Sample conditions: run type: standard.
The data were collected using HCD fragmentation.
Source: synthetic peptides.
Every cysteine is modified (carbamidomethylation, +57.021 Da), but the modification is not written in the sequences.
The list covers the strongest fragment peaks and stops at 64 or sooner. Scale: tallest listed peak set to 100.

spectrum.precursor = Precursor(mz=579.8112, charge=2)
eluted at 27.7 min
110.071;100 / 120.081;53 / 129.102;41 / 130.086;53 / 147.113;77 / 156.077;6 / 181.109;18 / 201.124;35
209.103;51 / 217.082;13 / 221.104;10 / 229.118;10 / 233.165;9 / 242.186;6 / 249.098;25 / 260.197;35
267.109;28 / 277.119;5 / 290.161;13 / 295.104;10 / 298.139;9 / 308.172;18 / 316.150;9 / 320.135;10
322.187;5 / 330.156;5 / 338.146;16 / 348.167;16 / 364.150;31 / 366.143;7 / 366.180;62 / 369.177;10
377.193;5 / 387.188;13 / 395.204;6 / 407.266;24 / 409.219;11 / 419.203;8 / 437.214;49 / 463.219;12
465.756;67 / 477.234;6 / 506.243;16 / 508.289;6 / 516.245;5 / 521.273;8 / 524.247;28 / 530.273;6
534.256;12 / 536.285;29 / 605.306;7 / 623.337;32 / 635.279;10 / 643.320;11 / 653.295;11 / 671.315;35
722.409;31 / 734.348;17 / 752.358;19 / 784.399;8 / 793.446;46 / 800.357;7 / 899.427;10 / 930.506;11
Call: VEHAVSEFIK
Chance of being right: 99%
Molecular formula: C53H83N13O16 | Calculated mass: 1157.6081 Da | Precursor mass error: -0.2 ppm | Neutral mass: 1157.608 Da
Peak annotations:
imm(H)	110.071
y1	147.113
y8 2+	465.756
b3	366.180
y1-NH3	130.086
imm(F)	120.081
int. HA	209.103
b4	437.214
y7	793.446
y1-H2O	129.102
a2	201.124
y2	260.197
y5	623.337
int. SEF	364.150
y6	722.409
b5	536.285
int. EH	267.109
int. EH-H2O	249.098
y3	407.266
b7	752.358
int. HAV	308.172
int. HA-CO	181.109
b7-H2O	734.348
int. EHA	338.146
b3-H2O	348.167
int. SE	217.082
int. AVSE	387.188
int. VSEF	463.219
a4	409.219
y8	930.506
b8	899.427
b2	229.118
int. EHA-H2O	320.135
int. VSE	316.150
int. VSE-H2O	298.139
b4-H2O	419.203
y9-H2O 2+	521.273
b6-H2O	605.306
y9 2+	530.273
a5	508.289
int. SEFI	477.234
int. HAVS	395.204
y2-H2O	242.186
int. EF	277.119